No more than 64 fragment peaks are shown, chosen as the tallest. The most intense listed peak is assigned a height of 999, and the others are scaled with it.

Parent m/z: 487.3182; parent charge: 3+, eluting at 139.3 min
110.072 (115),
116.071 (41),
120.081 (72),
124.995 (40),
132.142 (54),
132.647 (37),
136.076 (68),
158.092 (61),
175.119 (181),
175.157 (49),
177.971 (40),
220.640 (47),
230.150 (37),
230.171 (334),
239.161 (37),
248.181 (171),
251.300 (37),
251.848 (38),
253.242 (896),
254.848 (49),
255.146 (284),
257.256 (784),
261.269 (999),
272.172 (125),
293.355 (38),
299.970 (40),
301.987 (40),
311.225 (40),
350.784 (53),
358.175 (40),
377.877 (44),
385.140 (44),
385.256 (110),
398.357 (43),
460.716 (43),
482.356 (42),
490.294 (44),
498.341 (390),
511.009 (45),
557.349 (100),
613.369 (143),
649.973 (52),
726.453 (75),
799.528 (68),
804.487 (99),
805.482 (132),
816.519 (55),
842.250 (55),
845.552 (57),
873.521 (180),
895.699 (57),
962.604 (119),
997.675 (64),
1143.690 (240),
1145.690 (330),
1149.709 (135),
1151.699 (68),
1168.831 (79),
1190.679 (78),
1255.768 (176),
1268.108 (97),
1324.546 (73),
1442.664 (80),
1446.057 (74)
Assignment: [TMT6plex]-K[TMT6plex]FLDILPR
Estimated probability: 99%
Other possibilities: -
Molecular formula: C64[13C]8H120N14[15N]2O15 | Precursor error: -0.0 ppm | Source protein: Blast:Caspase-8 (MGAL_10B094505, A0A8B6F139) | Species: Mytilus galloprovincialis | Observed mass: 1458.933 Da | Order not shown by the fragments: none
Annotated peaks: 175.119: y1; 272.172: y2; 385.256: y3; 498.341: y4; 613.369: y5; 726.453: y6; 873.521: y7; 962.604: b4; 158.092: y1-17; 255.146: y2-17; 120.081: imm(F); 230.171: intact tag

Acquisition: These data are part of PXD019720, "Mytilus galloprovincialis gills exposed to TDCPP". The biological material was derived from Mytilus galloprovincialis. Experimental condition: run type: fraction series; material: gills; mixed conditions: control, solvent control (acetone) and TDCPP 10 µg/L at 7 and 28 days; extract: high pH reversed-phase peptide fraction; fraction: fraction 8. The sample was digested using trypsin. The instrument used was LTQ Orbitrap Elite.